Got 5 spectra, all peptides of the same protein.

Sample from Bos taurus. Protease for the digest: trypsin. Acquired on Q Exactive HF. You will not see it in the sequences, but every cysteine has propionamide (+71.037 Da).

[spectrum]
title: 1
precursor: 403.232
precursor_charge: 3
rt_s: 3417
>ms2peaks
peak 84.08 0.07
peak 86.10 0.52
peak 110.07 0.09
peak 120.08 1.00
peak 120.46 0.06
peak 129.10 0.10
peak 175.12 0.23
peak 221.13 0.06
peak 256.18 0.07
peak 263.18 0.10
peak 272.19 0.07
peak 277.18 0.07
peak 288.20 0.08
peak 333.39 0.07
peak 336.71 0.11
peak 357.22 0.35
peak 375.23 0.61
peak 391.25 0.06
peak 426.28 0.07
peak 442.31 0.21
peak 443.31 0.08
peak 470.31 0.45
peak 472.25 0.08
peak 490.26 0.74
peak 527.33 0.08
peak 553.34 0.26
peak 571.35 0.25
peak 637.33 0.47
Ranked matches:
- RVTLTFDSLR [confident, 99%]
Identified fragments: imm. L/I 86.10 | b(2)-NH3^2+ 120.08 | y(1) 175.12 | b(2) 256.18 | b(5)-H2O^2+ 277.18 | y(2) 288.20 | b(3) 357.22 | y(3) 375.23 | a(4) 442.31 | b(4) 470.31 | y(4)-H2O 472.25 | y(4) 490.26 | b(5)-H2O 553.34 | b(5) 571.35 | y(5) 637.33

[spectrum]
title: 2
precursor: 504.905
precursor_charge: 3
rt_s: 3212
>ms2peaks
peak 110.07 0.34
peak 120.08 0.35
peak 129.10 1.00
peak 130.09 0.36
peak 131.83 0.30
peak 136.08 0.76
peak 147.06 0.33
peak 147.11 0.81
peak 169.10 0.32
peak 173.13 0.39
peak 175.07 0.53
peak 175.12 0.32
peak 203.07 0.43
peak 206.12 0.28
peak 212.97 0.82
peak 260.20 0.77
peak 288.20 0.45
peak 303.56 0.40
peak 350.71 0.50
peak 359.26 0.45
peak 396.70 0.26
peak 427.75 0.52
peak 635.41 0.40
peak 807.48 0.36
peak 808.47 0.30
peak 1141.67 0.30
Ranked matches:
- DSSCNQGDYLVLK [confident, 99%]
Identified fragments: y(1)-H2O 129.10 | y(1)-NH3 130.09 | imm. Y 136.08 | y(1) 147.11 | a(2) 175.07 | b(2) 203.07 | y(2) 260.20 | y(3) 359.26 | y(5) 635.41

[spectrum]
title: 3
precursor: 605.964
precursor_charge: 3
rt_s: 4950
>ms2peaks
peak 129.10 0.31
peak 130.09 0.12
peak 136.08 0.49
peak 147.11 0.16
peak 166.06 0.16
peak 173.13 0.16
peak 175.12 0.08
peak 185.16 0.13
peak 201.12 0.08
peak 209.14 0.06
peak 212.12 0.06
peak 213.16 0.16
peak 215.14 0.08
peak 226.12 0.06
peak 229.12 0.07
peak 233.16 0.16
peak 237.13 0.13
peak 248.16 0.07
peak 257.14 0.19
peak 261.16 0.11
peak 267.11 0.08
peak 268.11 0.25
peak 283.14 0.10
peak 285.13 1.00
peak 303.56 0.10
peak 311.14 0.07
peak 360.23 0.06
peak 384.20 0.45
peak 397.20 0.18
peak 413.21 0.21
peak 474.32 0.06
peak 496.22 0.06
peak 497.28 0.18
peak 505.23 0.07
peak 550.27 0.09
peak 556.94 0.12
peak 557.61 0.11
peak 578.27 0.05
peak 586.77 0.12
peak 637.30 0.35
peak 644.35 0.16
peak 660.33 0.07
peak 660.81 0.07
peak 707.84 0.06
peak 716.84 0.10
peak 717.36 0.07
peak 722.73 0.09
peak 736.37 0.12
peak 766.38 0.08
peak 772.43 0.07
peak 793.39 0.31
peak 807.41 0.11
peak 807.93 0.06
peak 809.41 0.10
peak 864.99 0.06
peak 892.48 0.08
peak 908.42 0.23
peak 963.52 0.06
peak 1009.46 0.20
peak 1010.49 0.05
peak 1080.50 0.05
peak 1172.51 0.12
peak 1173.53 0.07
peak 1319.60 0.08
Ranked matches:
- FHVLFYTDGVSHHEK [confident, 99%]
Identified fragments: y(1)-H2O 129.10 | y(1)-NH3 130.09 | imm. Y 136.08 | y(1) 147.11 | int. VL-CO 185.16 | int. HV-CO 209.14 | int. VL 213.16 | int. LF-CO 233.16 | int. HV 237.13 | a(2) 257.14 | int. LF 261.16 | int. HE 267.11 | int. FY-CO 283.14 | b(2) 285.13 | int. FY 311.14 | int. VLF 360.23 | b(3) 384.20 | y(7)^2+ 397.20 | y(3) 413.21 | b(4) 497.28 | y(9)^2+ 505.23 | y(4) 550.27 | y(14)^3+ 556.94 | y(10)^2+ 586.77 | y(5) 637.30 | b(5) 644.35 | y(12)-H2O^2+ 707.84 | y(12)^2+ 716.84 | y(6) 736.37 | y(13)^2+ 766.38 | y(7) 793.39 | b(6) 807.41 | y(8) 908.42 | y(9) 1009.46 | b(9) 1080.50 | y(10) 1172.51 | y(11) 1319.60

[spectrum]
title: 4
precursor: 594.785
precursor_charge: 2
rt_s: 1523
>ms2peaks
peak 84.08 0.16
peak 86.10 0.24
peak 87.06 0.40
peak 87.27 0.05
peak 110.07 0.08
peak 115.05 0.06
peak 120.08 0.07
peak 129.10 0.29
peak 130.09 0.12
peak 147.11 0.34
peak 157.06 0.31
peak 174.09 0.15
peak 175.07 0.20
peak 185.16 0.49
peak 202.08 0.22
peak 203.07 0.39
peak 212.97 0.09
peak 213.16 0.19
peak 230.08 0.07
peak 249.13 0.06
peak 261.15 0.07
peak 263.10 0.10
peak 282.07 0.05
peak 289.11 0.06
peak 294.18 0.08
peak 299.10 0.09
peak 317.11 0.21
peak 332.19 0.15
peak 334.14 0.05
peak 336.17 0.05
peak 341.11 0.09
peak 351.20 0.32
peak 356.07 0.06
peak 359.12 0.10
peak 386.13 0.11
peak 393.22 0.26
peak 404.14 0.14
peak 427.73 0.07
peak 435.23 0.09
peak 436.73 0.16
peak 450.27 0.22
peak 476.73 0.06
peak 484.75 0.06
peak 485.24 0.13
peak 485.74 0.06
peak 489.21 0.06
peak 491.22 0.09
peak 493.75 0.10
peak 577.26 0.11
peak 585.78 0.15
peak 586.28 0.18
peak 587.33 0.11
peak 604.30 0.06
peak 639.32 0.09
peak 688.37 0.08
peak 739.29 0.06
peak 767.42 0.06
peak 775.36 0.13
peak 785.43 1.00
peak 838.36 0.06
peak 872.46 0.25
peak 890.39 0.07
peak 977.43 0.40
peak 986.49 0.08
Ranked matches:
- SDNSPTHVGFK [confident, 99%]
Identified fragments: imm. K-NH3 84.08 | imm. N 87.06 | imm. H 110.07 | imm. F 120.08 | y(1)-H2O 129.10 | y(1)-NH3 130.09 | y(1) 147.11 | int. NS-CO 174.09 | a(2) 175.07 | int. NS 202.08 | b(2) 203.07 | int. DN 230.08 | a(3) 289.11 | y(2) 294.18 | b(3)-H2O 299.10 | b(3) 317.11 | int. PTH 336.17 | y(3) 351.20 | b(4)-H2O 386.13 | y(7)^2+ 393.22 | b(4) 404.14 | y(8)-H2O^2+ 427.73 | y(8)^2+ 436.73 | y(4) 450.27 | y(9)-H2O^2+ 484.75 | y(9)-NH3^2+ 485.24 | y(9)^2+ 493.75 | precursor-H2O^2+ 585.78 | precursor-NH3^2+ 586.28 | y(5) 587.33 | int. PTHVGF 639.32 | y(6) 688.37 | b(7) 739.29 | y(7)-H2O 767.42 | y(7) 785.43 | b(8) 838.36 | y(8) 872.46 | y(9) 986.49

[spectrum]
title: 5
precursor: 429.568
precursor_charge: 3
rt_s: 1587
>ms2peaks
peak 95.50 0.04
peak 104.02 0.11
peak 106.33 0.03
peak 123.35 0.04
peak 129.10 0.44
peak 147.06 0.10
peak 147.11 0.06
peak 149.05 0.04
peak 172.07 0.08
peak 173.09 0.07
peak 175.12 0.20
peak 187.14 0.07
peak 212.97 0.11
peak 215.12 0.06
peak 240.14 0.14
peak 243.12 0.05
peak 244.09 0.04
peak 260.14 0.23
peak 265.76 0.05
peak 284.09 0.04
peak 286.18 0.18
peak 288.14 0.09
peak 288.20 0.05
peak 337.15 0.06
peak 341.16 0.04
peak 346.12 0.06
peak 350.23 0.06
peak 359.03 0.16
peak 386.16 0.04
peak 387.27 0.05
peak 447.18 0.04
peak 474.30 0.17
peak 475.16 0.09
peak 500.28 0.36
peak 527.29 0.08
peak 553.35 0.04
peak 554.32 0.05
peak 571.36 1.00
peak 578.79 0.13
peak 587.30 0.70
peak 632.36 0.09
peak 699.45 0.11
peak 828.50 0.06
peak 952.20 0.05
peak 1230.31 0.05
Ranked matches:
- LCGNEKPSVIR [confident, 99%]
Identified fragments: int. GN 172.07 | y(1) 175.12 | int. NE 244.09 | a(2) 260.14 | y(5)^2+ 286.18 | b(2) 288.14 | y(2) 288.20 | int. CGN 346.12 | y(6)^2+ 350.23 | y(3) 387.27 | y(4) 474.30 | int. CGNE 475.16 | y(9)^2+ 500.28 | y(5)-H2O 553.35 | y(5)-NH3 554.32 | y(5) 571.36 | y(10)-NH3^2+ 578.79 | y(10)^2+ 587.30 | y(6) 699.45 | y(7) 828.50

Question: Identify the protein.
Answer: Cubilin (CUBN, F1MKV7).